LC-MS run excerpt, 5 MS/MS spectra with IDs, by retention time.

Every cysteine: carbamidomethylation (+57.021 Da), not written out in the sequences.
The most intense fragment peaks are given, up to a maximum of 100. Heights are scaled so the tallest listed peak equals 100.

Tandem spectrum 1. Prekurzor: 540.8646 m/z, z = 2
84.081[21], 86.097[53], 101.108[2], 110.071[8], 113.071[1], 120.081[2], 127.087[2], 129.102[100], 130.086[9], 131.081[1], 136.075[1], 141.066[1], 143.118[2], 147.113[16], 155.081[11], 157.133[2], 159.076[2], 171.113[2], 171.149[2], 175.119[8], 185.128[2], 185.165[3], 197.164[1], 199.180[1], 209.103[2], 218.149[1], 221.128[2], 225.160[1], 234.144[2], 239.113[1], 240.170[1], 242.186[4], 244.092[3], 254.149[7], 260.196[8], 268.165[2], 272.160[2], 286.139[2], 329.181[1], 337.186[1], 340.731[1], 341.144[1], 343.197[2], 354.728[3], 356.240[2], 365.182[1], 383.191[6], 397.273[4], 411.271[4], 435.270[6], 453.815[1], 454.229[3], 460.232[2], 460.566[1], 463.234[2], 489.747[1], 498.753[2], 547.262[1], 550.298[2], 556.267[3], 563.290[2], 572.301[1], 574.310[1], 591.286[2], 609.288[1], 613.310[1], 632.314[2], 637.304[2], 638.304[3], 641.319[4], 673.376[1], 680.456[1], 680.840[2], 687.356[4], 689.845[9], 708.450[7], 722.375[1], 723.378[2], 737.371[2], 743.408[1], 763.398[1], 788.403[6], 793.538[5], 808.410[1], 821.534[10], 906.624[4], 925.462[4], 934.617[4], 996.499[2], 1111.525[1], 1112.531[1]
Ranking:
#1 AKRPIAAILK	fairly confident
Mods: none | Chemical formula: C50H93N15O11 | Measured neutral mass: 1079.715 Da
Fragment ions:
* 129.102 = y1-H2O
* 86.097 = immonium L/I
* 84.081 = immonium K-NH3
* 147.113 = y1
* 821.534 = b8
* 130.086 = y1-NH3
* 260.196 = y2
* 708.450 = b7
* 793.538 = a8
* 411.271 = b8++
* 242.186 = y2-H2O
* 906.624 = a9
* 934.617 = b9
* 354.728 = b7++
* 356.240 = b3
* 101.108 = immonium K
* 680.456 = a7

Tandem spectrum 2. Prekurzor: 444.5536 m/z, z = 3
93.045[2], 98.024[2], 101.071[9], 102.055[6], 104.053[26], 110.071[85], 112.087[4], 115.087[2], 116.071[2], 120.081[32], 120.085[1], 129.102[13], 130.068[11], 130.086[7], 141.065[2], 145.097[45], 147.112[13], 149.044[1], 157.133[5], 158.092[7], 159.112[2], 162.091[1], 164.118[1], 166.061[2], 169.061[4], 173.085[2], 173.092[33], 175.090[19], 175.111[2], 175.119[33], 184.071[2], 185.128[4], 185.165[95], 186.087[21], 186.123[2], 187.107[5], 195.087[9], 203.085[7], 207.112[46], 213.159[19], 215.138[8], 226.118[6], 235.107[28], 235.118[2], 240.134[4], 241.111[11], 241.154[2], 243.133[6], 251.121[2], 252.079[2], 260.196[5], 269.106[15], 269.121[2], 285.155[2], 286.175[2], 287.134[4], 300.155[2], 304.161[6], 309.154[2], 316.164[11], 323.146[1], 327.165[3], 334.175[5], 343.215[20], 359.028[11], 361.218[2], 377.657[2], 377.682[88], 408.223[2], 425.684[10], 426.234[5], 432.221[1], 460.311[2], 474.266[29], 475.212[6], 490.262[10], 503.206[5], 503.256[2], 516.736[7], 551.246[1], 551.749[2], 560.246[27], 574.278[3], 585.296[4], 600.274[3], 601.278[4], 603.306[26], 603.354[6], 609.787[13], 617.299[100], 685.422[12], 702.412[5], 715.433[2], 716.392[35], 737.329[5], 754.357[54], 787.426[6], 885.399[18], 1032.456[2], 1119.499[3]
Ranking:
#1 IVSFMHGGAQER	confident
Mods: none | Chemical formula: C57H90N18O17S | Measured neutral mass: 1330.639 Da
Fragment ions:
* 617.299 = y6
* 185.165 = a2
* 377.682 = y7++
* 110.071 = immonium H
* 754.357 = y7
* 207.112 = internal SF-CO
* 175.119 = y1
* 120.081 = immonium F
* 235.107 = internal SF
* 104.053 = immonium M
* 186.087 = internal GGA
* 213.159 = b2
* 885.399 = y8
* 269.106 = internal MH
* 609.787 = y11++
* 316.164 = internal VSF-H2O
* 241.111 = internal MH-CO
* 195.087 = internal HG
* 101.071 = immonium Q
* 516.736 = y9++
* 158.092 = y1-NH3
* 102.055 = immonium E
* 304.161 = y2
* 737.329 = y7-NH3
* 334.175 = internal VSF
* 187.107 = internal VS
* 503.206 = internal SFMH
* 112.087 = immonium R-NH3
* 601.278 = y11-NH3++
* 287.134 = y2-NH3
* 1119.499 = y10
* 600.274 = y6-NH3
* 309.154 = y6++
* 503.256 = y4
* 551.749 = y10-H2O++ 13C
* 1032.456 = y9
* 159.112 = internal VS-CO
* 323.146 = internal HGGA
* 432.221 = y3
* 551.246 = y10-H2O++
Probable second peptide in the scan: TALEGIER/2 at m/z 444.74, with b2 173.092, b3 286.175, y4 474.266, y5 603.306, y6 716.392, y7 787.426

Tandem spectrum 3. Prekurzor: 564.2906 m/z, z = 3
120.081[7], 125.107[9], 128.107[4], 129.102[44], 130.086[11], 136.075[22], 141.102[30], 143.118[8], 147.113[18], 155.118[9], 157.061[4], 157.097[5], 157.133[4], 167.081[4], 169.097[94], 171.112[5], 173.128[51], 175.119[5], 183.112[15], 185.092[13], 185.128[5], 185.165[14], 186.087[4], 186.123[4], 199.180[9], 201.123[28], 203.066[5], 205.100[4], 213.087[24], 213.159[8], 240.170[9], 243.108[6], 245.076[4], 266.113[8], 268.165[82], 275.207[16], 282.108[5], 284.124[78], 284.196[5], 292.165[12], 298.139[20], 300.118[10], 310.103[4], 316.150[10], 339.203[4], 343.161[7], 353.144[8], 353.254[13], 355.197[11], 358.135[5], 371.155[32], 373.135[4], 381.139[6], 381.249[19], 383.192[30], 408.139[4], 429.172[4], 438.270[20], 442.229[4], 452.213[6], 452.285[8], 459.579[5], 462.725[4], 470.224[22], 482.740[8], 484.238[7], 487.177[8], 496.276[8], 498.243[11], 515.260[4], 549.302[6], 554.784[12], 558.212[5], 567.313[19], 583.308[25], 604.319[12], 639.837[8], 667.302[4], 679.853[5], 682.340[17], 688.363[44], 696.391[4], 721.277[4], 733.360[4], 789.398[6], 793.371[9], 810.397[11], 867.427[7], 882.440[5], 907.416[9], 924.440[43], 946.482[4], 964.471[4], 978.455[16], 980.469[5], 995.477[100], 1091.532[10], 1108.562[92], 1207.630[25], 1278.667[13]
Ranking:
#1 LSDPAVIANQDEYKK	confident
Mods: none | Chemical formula: C74H119N19O26 | Measured neutral mass: 1689.850 Da
Fragment ions:
* 995.477 = y8
* 169.097 = internal PA
* 1108.562 = y9
* 268.165 = internal PAV
* 284.124 = internal DPA
* 173.128 = a2
* 129.102 = y1-H2O
* 688.363 = y12++
* 924.440 = y7
* 371.155 = internal SDPA
* 383.192 = internal DPAV
* 141.102 = internal PA-CO
* 201.123 = b2
* 1207.630 = y10
* 583.308 = b6
* 213.087 = internal DP
* 136.075 = immonium Y
* 298.139 = b3-H2O
* 438.270 = y3
* 381.249 = internal PAVI
* 567.313 = y4
* 147.113 = y1
* 682.340 = y5
* 978.455 = y8-NH3
* 275.207 = y2
* 183.112 = b2-H2O
* 185.165 = internal VI-CO
* 185.092 = internal DP-CO
* 1278.667 = y11
* 292.165 = internal YK
* 554.784 = y9++
* 604.319 = y10++
* 130.086 = y1-NH3
* 498.243 = y8++
* 810.397 = y6
* 1091.532 = y9-NH3
* 300.118 = internal SDP
* 316.150 = b3
* 793.371 = y6-NH3
* 907.416 = y7-NH3
* 452.285 = internal PAVIA
* 487.177 = internal NQDE
* 143.118 = internal AV-CO
* 639.837 = y11++
* 213.159 = internal VI
* 484.238 = b5
* 243.108 = internal NQ
* 549.302 = y4-H2O
* 789.398 = y14++
* 282.108 = internal SDP-H2O
* 679.853 = y12-NH3++
* 358.135 = internal NQD
* 203.066 = internal SD
* 171.112 = internal AV
* 185.128 = internal IA
* 284.196 = internal AVI
* 373.135 = internal QDE
* 408.139 = internal DEY
* 696.391 = b7
* 245.076 = internal DE
* 462.725 = y7++
* 429.172 = internal ANQD
* 186.087 = internal AN
* 157.133 = internal IA-CO

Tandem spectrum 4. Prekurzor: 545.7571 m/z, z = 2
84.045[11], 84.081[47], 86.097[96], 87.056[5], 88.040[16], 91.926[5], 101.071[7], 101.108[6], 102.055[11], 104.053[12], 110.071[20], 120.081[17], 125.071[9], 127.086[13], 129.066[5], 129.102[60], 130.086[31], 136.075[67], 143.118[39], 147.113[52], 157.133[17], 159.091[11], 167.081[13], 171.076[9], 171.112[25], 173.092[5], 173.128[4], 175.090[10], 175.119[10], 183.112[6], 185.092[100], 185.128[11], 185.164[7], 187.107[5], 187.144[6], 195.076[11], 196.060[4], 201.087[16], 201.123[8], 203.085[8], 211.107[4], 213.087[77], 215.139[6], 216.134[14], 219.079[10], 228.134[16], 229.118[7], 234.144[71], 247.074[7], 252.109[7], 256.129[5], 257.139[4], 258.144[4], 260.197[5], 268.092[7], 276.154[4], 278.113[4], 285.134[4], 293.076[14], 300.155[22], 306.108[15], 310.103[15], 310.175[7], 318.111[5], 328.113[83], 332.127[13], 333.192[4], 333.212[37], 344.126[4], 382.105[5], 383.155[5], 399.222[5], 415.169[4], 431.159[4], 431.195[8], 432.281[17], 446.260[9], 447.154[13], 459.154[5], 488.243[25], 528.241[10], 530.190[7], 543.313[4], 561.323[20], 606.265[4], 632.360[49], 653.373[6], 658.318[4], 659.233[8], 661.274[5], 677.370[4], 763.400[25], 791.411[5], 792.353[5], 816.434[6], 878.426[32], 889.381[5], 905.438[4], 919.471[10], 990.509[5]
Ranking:
#1 DPDMAEVVSK	confident
Mods: none | Chemical formula: C45H75N11O18S | Measured neutral mass: 1089.500 Da
Fragment ions:
* 185.092 = a2
* 328.113 = b3
* 213.087 = b2
* 234.144 = y2
* 129.102 = y1-H2O
* 147.113 = y1
* 632.360 = y6
* 84.081 = immonium K-NH3
* 333.212 = y3
* 878.426 = y8
* 130.086 = y1-NH3
* 763.400 = y7
* 488.243 = y9++
* 300.155 = internal AEV
* 561.323 = y5
* 432.281 = y4
* 88.040 = a1
* 201.087 = internal AE
* 310.103 = b3-H2O
* 216.134 = y2-H2O
* 447.154 = internal DMAE
* 104.053 = immonium M
* 102.055 = immonium E
* 195.076 = b2-H2O
* 84.045 = immonium E-H2O
* 219.079 = internal DM-CO
* 201.123 = internal EV-CO
* 659.233 = b6
* 229.118 = internal EV
* 247.074 = internal DM
* 530.190 = b5
* 101.108 = immonium K
* 459.154 = b4
* 187.107 = internal VS
* 399.222 = internal AEVV
* 173.092 = internal AE-CO
* 318.111 = internal DMA
* 543.313 = y5-H2O
* 344.126 = internal PDM
* 211.107 = internal EV-H2O
* 431.159 = a4
Probable second peptide in the scan: AMEVYCYR/2 at m/z 546.23, with y1 175.119, b2 203.085, b3 332.127, b4 431.195, y4 661.274, y6 889.381

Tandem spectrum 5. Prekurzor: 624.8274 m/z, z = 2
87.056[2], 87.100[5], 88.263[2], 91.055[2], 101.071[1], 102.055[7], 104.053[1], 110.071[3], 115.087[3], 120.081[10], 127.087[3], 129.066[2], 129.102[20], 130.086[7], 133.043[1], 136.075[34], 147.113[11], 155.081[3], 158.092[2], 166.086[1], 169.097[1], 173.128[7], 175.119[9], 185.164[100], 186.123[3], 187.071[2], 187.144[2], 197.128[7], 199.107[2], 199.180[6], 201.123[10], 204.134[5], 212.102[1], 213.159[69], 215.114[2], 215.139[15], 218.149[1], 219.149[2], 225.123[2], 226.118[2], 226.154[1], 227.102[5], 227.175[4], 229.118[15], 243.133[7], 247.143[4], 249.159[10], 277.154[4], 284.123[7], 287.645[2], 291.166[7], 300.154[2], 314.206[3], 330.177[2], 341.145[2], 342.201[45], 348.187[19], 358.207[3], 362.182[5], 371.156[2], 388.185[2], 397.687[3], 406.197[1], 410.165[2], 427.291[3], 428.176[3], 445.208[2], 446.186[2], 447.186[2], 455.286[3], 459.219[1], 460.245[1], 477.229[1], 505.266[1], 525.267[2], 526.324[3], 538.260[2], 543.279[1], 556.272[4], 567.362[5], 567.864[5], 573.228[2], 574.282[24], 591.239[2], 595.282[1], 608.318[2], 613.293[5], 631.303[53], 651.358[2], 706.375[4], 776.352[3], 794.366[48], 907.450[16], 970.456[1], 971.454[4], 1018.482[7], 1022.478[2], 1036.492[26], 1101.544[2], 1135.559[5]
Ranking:
#1 IVEIYGPEGSGK	confident
Mods: none | Chemical formula: C56H89N13O19 | Measured neutral mass: 1247.640 Da
Fragment ions:
* 185.164 = a2
* 213.159 = b2
* 631.303 = y7
* 794.366 = y8
* 342.201 = b3
* 136.075 = immonium Y
* 1036.492 = y10
* 574.282 = y6
* 129.102 = y1-H2O
* 348.187 = y4
* 907.450 = y9
* 229.118 = internal VE
* 215.139 = internal EI-CO
* 147.113 = y1
* 201.123 = internal VE-CO
* 249.159 = internal IY-CO
* 130.086 = y1-NH3
* 1018.482 = y10-H2O
* 102.055 = immonium E
* 284.123 = internal GPE
* 291.166 = y3
* 243.133 = internal EI
* 227.102 = internal PE
* 204.134 = y2
* 613.293 = y7-H2O
* 1135.559 = y11
* 277.154 = internal IY
* 556.272 = y6-H2O
* 776.352 = y8-H2O
* 428.176 = internal PEGSG
* 314.206 = a3
* 186.123 = y2-H2O
* 127.087 = internal GP-CO
* 397.687 = y8++
* 427.291 = a4
* 455.286 = b4
* 155.081 = internal GP
* 330.177 = y4-H2O
* 447.186 = internal YGPE
* 287.645 = y6++
* 388.185 = internal EIY-H2O
* 225.123 = internal EI-H2O
* 187.071 = internal EG
* 341.145 = internal GPEG
* 371.156 = internal PEGS
* 199.107 = internal PE-CO
* 459.219 = y5-H2O
* 505.266 = internal VEIY
* 406.197 = internal EIY
* 477.229 = y5

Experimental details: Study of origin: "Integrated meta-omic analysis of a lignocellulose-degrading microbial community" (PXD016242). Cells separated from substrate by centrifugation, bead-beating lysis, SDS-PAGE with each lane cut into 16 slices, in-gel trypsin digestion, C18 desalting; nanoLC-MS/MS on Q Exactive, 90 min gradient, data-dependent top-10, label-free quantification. Conditions of this sample: organism: SEM1b microbial consortium (Ruminiclostridium thermocellum, Coprothermobacter proteolyticus, Methanothermobacter thermautotrophicus and others); material: cells from culture; medium: spruce cellulose medium; time: 18 h. Enzymatic digestion was performed using trypsin. Which instrument and fragmentation? Q Exactive and HCD.